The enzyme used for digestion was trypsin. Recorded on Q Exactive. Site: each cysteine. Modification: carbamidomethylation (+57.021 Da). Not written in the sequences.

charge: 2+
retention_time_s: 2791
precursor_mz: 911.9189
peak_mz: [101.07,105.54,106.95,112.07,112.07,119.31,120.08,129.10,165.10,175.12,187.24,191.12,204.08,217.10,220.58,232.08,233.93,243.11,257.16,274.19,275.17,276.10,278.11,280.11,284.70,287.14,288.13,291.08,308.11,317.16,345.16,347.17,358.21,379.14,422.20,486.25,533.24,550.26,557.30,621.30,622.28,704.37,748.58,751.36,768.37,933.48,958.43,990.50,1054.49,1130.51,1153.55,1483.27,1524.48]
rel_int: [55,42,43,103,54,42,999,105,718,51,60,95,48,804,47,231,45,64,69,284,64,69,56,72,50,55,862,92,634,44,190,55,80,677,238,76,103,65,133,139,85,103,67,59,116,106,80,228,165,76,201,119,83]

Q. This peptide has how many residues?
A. 15 residues.

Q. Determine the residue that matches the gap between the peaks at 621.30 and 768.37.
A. The spacing of 147.07 matches phenylalanine (F), whose residue mass is 147.07.

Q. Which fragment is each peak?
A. {"Imm-F": 120.08, "b3": 379.14, "b2": 308.11, "y3": 422.20, "y9-CH4SO": 990.50, "int. CAL": 345.16, "y9": 1054.49, "y5": 621.30, "y5-CH4SO": 557.30, "y6": 768.37, "y8-CH4SO": 933.48, "y1-H2O": 129.10, "y4-NH3": 533.24, "y6-CH4SO": 704.37, "y3-CH4SO": 358.21, "a2": 280.11, "y2-H2O": 257.16, "y4": 550.26, "y2": 275.17, "y6-NH3": 751.36, "int. GTQ": 287.14, "int. QFA": 347.17, "Imm-Q": 101.07}

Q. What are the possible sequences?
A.
1. FCALNYGTQFAQM[Oxidation]QK 99%

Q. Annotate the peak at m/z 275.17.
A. That peak, m/z 275.17, is y2: the last 2 residues (QK), charge 1+.